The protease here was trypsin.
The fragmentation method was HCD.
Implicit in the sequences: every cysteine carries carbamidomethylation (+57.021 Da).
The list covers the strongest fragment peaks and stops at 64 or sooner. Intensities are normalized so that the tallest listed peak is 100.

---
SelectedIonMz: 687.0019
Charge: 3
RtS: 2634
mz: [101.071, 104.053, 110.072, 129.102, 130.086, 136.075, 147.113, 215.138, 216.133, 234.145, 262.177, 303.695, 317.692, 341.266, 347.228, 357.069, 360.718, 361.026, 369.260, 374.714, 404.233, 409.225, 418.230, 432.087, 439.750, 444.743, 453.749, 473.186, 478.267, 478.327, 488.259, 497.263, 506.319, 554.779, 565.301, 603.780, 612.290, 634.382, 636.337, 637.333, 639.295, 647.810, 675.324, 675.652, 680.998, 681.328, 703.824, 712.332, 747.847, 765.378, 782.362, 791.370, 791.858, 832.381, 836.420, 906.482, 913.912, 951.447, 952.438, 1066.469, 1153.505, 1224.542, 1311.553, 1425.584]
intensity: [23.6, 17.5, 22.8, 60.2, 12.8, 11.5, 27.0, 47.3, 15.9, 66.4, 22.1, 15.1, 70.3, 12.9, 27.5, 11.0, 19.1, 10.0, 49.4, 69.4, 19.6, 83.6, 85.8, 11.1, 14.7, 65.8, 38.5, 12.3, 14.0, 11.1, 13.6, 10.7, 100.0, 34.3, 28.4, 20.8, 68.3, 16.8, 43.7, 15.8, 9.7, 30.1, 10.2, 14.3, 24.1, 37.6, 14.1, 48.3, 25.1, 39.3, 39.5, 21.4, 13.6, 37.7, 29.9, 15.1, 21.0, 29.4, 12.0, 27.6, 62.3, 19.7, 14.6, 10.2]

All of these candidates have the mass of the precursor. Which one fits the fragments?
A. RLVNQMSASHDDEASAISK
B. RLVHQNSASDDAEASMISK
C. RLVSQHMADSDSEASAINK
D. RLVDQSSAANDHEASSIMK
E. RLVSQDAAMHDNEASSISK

Candidate B.

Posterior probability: 99%
Matched peaks: 147.113 = y1+, 234.145 = y2+, 347.228 = y3+, 478.267 = y4+, 565.301 = y5+, 636.337 = y6+, 765.378 = y7+, 836.420 = y8+, 951.447 = y9+, 1066.469 = y10+, 1153.505 = y11+, 1224.542 = y12+, 369.260 = b3+, 506.319 = b4+, 634.382 = b5+, 317.692 = b5++, 374.714 = b6++, 418.230 = b7++, 906.482 = b8+, 453.749 = b8++, 497.263 = b9++, 554.779 = b10++, 612.290 = b11++, 647.810 = b12++, 712.332 = b13++, 747.847 = b14++, 791.370 = b15++, 129.102 = y1-H2O+, 130.086 = y1-NH3+, 216.133 = y2-H2O+, 409.225 = b7-H2O++, 444.743 = b8-H2O++, 488.259 = b9-H2O++, 603.780 = b11-NH3++, 639.295 = b12-NH3++, 703.824 = b13-NH3++, 782.362 = b15-H2O++, 341.266 = a3+, 478.327 = a4+, 680.998 = precursor-H2O+++, 681.328 = precursor-NH3+++, 101.071 = imm Q, 104.053 = imm M, 110.072 = imm H